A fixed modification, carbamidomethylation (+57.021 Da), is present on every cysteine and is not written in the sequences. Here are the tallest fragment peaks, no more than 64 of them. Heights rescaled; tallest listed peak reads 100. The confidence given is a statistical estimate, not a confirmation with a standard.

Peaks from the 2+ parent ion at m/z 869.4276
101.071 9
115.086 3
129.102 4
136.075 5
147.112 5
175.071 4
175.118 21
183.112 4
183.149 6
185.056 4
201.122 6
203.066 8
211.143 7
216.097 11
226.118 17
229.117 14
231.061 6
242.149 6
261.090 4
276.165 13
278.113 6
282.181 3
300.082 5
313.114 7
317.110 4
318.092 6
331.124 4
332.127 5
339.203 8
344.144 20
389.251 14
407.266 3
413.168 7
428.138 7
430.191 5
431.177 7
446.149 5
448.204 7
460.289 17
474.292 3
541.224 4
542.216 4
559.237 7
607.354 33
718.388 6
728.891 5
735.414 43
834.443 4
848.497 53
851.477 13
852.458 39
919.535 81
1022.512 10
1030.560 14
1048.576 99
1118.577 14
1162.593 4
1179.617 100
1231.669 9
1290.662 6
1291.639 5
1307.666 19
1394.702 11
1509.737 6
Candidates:
#1 LDDSQMEALQFALTR, probability 99%
Modified residues: none
Formula: C74H120N20O26S
Monoisotopic mass: 1736.8403 Da
Precursor mass error: +0.2 ppm
Explained intensity: 77%
Bond coverage: 13 of 14
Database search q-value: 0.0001
Precursor neutral mass: 1736.841 Da
Peaks accounted for: imm. Q 101.071; int(DS-28) 175.071; y(1) 175.118; int(DS-18) 185.056; a(2) 201.122; int(DS) 203.066; int(SQ) 216.097; b(2) 229.117; int(DD) 231.061; int(LQ) 242.149; int(ME) 261.090; y(2) 276.165; int(DDS-18) 300.082; int(DSQ-18) 313.114; int(DDS) 318.092; int(DSQ) 331.124; int(MEA) 332.127; b(3) 344.144; y(3) 389.251; b(4)-18 413.168; b(4) 431.177; int(DDSQ) 446.149; y(4) 460.289; b(5)-18 541.224; b(5) 559.237; y(5) 607.354; y(6)-17 718.388; y(6) 735.414; y(7) 848.497; y(8) 919.535; y(9)-18 1030.560; y(9) 1048.576; y(10)-17 1162.593; y(10) 1179.617; y(11) 1307.666; y(12) 1394.702; y(13) 1509.737

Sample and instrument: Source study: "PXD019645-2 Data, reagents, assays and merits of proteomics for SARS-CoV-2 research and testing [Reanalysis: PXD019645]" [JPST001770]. Proteins were proteolysed with trypsin. Source instrument: Orbitrap Fusion Lumos.